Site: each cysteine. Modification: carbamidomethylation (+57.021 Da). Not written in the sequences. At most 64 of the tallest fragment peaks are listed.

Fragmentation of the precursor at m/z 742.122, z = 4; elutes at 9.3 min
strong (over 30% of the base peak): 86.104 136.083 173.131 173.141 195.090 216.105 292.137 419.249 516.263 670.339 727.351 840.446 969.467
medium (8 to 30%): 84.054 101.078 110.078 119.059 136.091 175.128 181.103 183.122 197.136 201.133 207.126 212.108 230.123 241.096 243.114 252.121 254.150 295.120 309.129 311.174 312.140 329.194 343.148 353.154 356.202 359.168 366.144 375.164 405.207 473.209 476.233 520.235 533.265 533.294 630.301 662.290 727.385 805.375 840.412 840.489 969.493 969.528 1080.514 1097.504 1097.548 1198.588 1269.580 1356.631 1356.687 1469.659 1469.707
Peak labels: 419.249 [y3 +PFR]; 533.294 [y4 +N]; 670.339 [y5 +H]; 727.351 [y6 +G]; 840.446 [y7 +L]; 969.493 [y8 +E]; 1097.548 [y9 +Q]; 1198.588 [y10 +T]; 1356.687 [y12 +SA]; 1469.707 [y13 +L]; 516.263 [y4-NH3]; 476.233 [y8-H2O^2+]; 1080.514 [y9-NH3]; 173.131 [a2]; 309.129 [GHN internal]; 359.168 [NPF internal]; 405.207 [YQL internal]
Interpretation: TVYQLNQSAYSQLLSATQELGHNPFR
Reliability: 90%
Theoretical neutral mass: 2964.4730 Da
Bonds covered: 10 of 25
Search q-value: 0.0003
Protein's organism: Helicobacter pylori
Neutral mass: 2964.459 Da

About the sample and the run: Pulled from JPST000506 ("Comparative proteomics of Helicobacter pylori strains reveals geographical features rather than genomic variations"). Experimental condition: organism: Helicobacter pylori. Protein digestion was performed with trypsin.